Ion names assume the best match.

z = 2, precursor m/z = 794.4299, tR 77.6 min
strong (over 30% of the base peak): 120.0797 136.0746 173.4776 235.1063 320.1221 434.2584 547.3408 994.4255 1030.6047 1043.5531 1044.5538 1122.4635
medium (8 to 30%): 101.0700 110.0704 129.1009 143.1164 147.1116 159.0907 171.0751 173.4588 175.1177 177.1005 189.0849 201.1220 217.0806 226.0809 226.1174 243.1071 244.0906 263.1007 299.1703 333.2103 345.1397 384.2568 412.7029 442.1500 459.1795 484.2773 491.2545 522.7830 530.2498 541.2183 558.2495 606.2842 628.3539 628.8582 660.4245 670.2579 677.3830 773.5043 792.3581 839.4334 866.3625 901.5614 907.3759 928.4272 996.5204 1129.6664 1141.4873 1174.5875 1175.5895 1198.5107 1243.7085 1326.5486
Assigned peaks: {"y1+ +K": 147.1116, "y3+ +SV": 333.2103, "y4+ +T": 434.2584, "y5+ +I": 547.3408, "y6+ +I": 660.4245, "y7+ +L": 773.5043, "y8+ +Q": 901.5614, "y9+ +E": 1030.6047, "y10+ +V": 1129.6664, "y11+ +N": 1243.7085, "b2+ +TD": 217.0806, "b3+ +Q": 345.1397, "b4+ +N": 459.1795, "b5+ +V": 558.2495, "b8+ +EQL": 928.4272, "y1-H2O+": 129.1009, "y12-H2O++": 677.3830, "b4-NH3+": 442.1500, "b5-NH3+": 541.2183, "b6-NH3+": 670.2579, "a2+": 189.0849, "a5+": 530.2498, "imm(Q)": 101.0700}
Interpretation: TDQNVEQLIITSVK, probability 0.99
PTMs: none
Molecular formula: C68H118N18O25
Calculated monoisotopic mass: 1586.8516 Da
Precursor error: -4.0 ppm
Intensity explained: 36%
Bond coverage: 11 of 13
Protein: Inositol-1-monophosphatase (H4Q32_004112, A0ABQ8N0E1)
Location: 46-59
Species: Labeo rohita
Residues whose order the peaks leave open: T1-D2, S12-V13

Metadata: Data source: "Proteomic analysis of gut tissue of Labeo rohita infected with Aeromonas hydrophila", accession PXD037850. The sample was sourced from Labeo rohita. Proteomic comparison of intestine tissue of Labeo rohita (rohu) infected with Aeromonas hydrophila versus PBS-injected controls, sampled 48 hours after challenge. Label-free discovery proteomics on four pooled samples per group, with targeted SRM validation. Conditions of this sample: material: intestine tissue; treatment: vehicle (PBS injection); time: 48 hours post infection. Protein digestion was performed with trypsin. Spectra were acquired by HCD fragmentation; the instrument was Orbitrap Fusion.